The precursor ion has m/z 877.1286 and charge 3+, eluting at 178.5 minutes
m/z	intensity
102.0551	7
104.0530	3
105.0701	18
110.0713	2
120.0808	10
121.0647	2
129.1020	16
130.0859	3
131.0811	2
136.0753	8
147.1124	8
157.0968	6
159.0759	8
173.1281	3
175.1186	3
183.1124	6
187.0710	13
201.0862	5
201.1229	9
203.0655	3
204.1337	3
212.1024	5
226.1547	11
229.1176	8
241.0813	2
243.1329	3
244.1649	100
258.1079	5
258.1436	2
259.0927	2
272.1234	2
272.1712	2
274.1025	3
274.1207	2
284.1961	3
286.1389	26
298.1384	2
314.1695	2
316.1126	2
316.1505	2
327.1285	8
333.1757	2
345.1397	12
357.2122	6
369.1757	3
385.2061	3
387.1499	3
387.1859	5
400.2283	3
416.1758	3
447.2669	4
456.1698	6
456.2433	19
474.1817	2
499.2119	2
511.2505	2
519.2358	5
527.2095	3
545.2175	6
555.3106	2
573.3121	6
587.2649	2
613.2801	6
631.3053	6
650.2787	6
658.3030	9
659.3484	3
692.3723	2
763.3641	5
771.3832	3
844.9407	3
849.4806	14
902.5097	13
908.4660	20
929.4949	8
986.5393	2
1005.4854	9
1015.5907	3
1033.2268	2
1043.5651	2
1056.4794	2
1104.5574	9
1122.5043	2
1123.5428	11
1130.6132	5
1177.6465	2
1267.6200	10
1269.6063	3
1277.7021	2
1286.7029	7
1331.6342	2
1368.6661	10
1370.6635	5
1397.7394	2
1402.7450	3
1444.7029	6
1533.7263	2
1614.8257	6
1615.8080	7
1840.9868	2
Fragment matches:
- y(1), 147.1124
- y(2), 244.1649
- y(4), 456.2433
- y(5), 555.3106
- y(6), 692.3723
- y(8), 902.5097
- y(9), 1015.5907
- y(10), 1130.6132
- y(12), 1286.7029
- y(17)^2+, 929.4949
- b(2), 159.0759
- b(4), 345.1397
- b(5), 416.1758
- b(6), 545.2175
- b(7), 658.3030
- b(8), 771.3832
- y(1)-H2O, 129.1020
- y(1)-NH3, 130.0859
- y(2)-H2O, 226.1547
- y(13)-NH3, 1397.7394
- b(3)-H2O, 212.1024
- b(4)-H2O, 327.1285
- b(6)-H2O, 527.2095
- a(2), 131.0811
- int. ADA, 258.1079
- int. GVD, 272.1234
- int. SAD, 274.1025
- int. LLG, 284.1961
- int. AEL, 314.1695
- int. DAE, 316.1126
- int. GVDI, 385.2061
- int. ADAE, 387.1499
- int. PLHV, 447.2669
- int. PLHVPD, 659.3484
- immonium E, 102.0551
- immonium H, 110.0713
Match: ASADAELLGLLC[Carbamidomethyl]QGVDIPLHVPDPK with an M+1 precursor
Reliability: 90%
Theoretical neutral mass: 2627.3629 Da | Matched intensity: 46% | Bond coverage: 15 of 24 | Protein's organism: Homo sapiens | Observed mass: 2628.364 Da (M+1 peak)

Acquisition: The sample was obtained from Homo sapiens. Cleavage enzyme: trypsin. For these spectra the fragmentation method was HCD.